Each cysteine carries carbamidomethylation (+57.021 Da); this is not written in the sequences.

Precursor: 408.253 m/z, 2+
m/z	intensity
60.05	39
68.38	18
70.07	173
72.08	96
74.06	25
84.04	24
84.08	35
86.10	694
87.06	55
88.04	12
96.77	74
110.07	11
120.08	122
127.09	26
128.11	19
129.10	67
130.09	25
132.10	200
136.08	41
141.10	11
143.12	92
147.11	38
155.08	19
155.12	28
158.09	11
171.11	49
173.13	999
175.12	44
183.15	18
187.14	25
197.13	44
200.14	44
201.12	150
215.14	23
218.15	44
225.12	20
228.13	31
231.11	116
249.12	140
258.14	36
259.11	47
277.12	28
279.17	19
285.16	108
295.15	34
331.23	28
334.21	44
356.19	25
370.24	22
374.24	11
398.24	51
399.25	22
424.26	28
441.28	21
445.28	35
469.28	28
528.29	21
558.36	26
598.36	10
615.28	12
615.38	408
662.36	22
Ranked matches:
* SLGINLAK - 0.99
Modified residues: none
Calculated mass: 814.4913 Da
Share of listed intensity explained: 65%
Backbone bonds with an ion: 6 of 7
Measured neutral mass: 814.491 Da
Residues the ladder does not order: S1-L2
Explained peaks: 60.05 [a1]; 84.08 [K-NH3 immonium]; 86.10 [L/I immonium]; 87.06 [N immonium]; 129.10 [y1-H2O]; 130.09 [y1-NH3]; 143.12 [internal-LG-CO]; 147.11 [y1]; 171.11 [internal-LG]; 173.13 [a2]; 200.14 [y2-H2O]; 201.12 [b2]; 218.15 [y2]; 228.13 [internal-IN]; 258.14 [b3]; 285.16 [internal-GIN]; 331.23 [y3]; 398.24 [internal-LGIN]; 399.25 [precursor-H2O++]; 445.28 [y4]; 558.36 [y5]; 598.36 [b6]; 615.38 [y6]

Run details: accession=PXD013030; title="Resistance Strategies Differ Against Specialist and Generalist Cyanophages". Sample conditions: organism: Synechococcus; treatment: cyanophage infection. Cleaved with trypsin. Fragmentation: HCD; instrument: Q Exactive.